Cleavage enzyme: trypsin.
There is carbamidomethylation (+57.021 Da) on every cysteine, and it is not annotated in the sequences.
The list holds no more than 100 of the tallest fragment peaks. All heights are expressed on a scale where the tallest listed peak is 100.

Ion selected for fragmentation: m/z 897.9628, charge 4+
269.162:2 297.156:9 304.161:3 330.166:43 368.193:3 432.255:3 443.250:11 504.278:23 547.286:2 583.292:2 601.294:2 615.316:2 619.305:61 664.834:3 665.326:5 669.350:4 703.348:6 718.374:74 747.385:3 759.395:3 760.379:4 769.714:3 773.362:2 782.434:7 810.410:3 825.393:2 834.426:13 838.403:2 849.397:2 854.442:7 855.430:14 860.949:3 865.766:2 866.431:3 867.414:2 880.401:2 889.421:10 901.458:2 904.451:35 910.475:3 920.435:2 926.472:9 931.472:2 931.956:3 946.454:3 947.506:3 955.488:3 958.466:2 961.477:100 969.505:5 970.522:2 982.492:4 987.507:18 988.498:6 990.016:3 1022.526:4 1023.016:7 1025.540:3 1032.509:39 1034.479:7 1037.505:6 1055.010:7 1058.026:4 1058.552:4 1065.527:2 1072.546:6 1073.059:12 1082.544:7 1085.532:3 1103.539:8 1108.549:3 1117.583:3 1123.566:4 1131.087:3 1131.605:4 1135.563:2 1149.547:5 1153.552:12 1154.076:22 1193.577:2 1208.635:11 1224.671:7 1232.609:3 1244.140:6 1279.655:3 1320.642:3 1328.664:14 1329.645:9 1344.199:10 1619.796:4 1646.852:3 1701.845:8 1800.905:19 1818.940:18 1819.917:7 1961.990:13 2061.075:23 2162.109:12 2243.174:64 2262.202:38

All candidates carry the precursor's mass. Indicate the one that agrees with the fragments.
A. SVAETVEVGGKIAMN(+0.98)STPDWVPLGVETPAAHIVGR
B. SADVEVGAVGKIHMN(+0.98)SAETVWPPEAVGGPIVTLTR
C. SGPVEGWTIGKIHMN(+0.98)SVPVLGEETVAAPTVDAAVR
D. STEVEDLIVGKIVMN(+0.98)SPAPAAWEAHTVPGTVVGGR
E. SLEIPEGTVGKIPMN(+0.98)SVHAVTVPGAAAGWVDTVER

Choice E (SLEIPEGTVGKIPMN(+0.98)SVHAVTVPGAAAGWVDTVER).

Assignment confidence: 85%
Annotated peaks:
  297.16 internal PGAA
  304.16 y2
  330.17 b3
  368.19 internal PGAAA
  443.25 b4
  504.28 y4
  601.29 y5-H2O
  619.31 y5
  664.83 y13++
  669.35 b6
  718.37 y6
  904.45 y7
  926.47 b9
  961.48 y8
  1022.53 b20-NH3++
  1032.51 y9
  1072.55 b21-H2O++
  1073.06 b21-NH3++
  1085.53 y10-H2O
  1103.54 y10
  1131.09 b22++
  1224.67 b12
  1328.66 y13
  1818.94 y18-NH3
  1961.99 b19
  2061.08 b20
  2162.11 b21
  2243.17 b22-H2O